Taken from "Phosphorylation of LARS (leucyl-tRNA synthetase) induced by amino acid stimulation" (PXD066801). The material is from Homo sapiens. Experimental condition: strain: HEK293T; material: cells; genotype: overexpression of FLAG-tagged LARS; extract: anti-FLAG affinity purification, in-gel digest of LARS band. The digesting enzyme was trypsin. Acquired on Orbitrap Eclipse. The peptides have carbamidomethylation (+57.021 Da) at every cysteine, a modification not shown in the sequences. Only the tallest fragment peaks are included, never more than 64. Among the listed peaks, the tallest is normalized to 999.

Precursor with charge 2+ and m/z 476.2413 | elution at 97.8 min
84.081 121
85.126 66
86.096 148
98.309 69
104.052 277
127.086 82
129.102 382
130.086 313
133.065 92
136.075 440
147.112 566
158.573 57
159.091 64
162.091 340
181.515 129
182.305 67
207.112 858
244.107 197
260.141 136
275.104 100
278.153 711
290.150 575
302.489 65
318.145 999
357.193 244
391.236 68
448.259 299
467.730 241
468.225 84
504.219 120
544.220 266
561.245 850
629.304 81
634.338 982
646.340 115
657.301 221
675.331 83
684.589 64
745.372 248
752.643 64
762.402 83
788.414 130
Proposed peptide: [Delta:H(2)C(2)]-YQWGIMK
Match probability: 90%
PTMs: an acetaldehyde adduct on the N-terminus
Precursor mass error: -0.4 ppm
Matched intensity: 80%
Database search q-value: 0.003
Protein match: Leucine--tRNA ligase, cytoplasmic (LARS1, Q9P2J5)
Taxon: Homo sapiens
Precursor neutral mass: 950.468 Da
Order taken from the database: none
Labelled peaks: {"318.145": "b2+", "634.338": "y5+", "561.245": "b4+", "278.153": "y2+", "290.150": "a2+", "147.112": "y1+", "136.075": "Imm-Y", "129.102": "y1-H2O+", "162.091": "a1+", "130.086": "y1-NH3+", "448.259": "y4+", "104.052": "Imm-M", "544.220": "b4-NH3+", "745.372": "y6-NH3+", "357.193": "int. WGI", "467.730": "parent-NH3++", "657.301": "b5-NH3+", "244.107": "int. WG", "86.096": "Imm-L/I", "260.141": "y2-H2O+", "84.081": "Imm-K-NH3", "504.219": "b3+", "762.402": "y6+", "391.236": "y3+", "159.091": "Imm-W"}